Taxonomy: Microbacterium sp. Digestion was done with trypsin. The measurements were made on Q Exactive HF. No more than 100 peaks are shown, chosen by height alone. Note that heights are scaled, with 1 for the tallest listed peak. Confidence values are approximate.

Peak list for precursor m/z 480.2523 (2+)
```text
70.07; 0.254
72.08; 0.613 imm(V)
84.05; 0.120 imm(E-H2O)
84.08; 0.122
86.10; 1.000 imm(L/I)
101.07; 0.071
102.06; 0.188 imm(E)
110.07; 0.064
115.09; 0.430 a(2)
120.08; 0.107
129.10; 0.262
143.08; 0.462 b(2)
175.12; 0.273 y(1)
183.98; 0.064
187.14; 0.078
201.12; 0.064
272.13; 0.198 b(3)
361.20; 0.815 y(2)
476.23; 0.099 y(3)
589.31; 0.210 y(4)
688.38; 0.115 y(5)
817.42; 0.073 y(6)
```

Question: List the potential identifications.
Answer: AAEVLDWR (0.99)